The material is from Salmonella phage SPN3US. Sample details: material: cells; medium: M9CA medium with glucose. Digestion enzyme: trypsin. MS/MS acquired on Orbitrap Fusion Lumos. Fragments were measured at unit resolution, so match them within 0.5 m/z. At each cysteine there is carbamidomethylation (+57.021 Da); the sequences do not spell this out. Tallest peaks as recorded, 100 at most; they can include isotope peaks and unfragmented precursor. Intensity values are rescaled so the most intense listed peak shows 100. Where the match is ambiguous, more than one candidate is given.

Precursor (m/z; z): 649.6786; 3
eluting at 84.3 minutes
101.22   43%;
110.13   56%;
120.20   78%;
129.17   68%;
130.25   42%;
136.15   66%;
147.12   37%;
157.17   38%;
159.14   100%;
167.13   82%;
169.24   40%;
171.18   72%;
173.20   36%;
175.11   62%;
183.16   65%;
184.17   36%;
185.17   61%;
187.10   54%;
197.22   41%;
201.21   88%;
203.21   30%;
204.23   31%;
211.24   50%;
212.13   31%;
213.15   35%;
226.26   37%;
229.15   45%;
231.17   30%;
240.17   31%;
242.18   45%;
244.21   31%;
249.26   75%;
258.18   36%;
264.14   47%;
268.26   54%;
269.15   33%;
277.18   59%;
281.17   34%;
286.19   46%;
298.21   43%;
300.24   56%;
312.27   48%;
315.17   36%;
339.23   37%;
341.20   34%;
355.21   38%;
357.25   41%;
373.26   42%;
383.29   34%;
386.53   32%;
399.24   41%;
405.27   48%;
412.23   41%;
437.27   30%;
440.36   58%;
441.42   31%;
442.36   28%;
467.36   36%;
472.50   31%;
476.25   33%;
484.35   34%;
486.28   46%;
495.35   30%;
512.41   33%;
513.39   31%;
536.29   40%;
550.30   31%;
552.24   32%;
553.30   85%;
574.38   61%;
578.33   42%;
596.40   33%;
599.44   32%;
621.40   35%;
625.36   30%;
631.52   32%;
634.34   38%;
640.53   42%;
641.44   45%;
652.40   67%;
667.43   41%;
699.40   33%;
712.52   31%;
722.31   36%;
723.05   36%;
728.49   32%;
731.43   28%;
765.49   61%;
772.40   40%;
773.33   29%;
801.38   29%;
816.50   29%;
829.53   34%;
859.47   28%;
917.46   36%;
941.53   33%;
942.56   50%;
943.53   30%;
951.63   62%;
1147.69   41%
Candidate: IGEWQGEPVWLVLQHR, probability 99%
PTMs: none
Formula: C91H135N25O23
Bonds covered: 13 of 15
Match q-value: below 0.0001
Precursor neutral mass: 1946.014 Da
Residues the ladder does not order: G6-E7, P8-V9
Peak labels: 110.13: imm. H, 159.14: imm. W, 171.18: b2, 175.11: y1, 300.24: b3, 312.27: y2, 440.36: y3, 486.28: b4, 553.30: y4, 574.38: y9++, 652.40: y5, 667.43: y11++, 731.43: y12++, 765.49: y6, 917.46: y15++, 951.63: y7, 1147.69: y9